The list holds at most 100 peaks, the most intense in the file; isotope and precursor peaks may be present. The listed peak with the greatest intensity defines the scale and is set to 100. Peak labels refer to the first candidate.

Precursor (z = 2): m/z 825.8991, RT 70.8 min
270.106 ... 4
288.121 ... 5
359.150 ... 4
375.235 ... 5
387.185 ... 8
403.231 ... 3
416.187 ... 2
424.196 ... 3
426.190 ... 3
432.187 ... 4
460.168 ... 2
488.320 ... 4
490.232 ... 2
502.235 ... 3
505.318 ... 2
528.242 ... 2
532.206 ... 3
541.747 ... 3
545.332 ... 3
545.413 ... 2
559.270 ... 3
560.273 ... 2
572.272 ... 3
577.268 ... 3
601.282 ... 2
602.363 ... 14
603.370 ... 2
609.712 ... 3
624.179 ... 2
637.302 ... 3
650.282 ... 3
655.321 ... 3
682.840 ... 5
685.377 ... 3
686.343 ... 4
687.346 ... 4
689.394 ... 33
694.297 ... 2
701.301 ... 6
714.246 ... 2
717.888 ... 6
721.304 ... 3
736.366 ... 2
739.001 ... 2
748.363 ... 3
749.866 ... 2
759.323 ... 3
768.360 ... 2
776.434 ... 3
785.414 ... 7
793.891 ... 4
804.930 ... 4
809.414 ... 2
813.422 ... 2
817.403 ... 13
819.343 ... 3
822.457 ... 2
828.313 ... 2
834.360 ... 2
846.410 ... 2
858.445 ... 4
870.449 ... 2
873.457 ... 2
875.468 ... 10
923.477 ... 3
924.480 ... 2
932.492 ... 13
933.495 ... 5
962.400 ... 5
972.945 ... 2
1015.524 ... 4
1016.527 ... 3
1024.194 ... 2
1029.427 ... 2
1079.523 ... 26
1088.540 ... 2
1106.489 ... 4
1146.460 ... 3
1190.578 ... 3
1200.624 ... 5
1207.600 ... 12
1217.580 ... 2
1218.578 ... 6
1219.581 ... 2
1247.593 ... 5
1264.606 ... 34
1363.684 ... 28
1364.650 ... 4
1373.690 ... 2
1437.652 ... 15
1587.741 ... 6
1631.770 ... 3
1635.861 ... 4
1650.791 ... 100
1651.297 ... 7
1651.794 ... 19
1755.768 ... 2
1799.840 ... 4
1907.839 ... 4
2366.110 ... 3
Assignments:
  270.106 b3-18
  288.121 b3
  375.235 y3
  387.185 b4
  426.190 b5-18
  488.320 y4
  545.332 y5
  572.272 b6
  602.363 y6
  603.370 y6 isotope
  689.394 y7
  701.301 b7-18
  858.445 y8-17
  875.468 y8
  932.492 y9
  933.495 y9 isotope
  962.400 b9
  1079.523 y10
  1146.460 b12-17
  1190.578 y11-17
  1207.600 y11
  1247.593 y12-17
  1264.606 y12
  1363.684 y13
  1650.791 parent
  1651.794 parent isotope
What it could be:
- ESAVGQM(+15.99)GWSGGLSLR [0.99]
Mods: oxidation on M7 | Molecular formula: C69H111N21O24S | Calculated mass: 1649.7832 Da | Precursor error: +0.3 ppm | Intensity explained: 59% | Backbone bonds with an ion: 11 of 15 | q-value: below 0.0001 | From protein: 182 kDa tankyrase-1-binding protein (TNKS1BP1, Q9C0C2) | Species: Homo sapiens | Order taken from the database: E1-A3, S14-R16

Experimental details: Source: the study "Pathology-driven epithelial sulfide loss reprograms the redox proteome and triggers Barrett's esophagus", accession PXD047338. The specimen is from Homo sapiens. Experimental condition: material: esophageal biopsy. Protein digestion was performed with trypsin. The instrument was timsTOF Pro 2.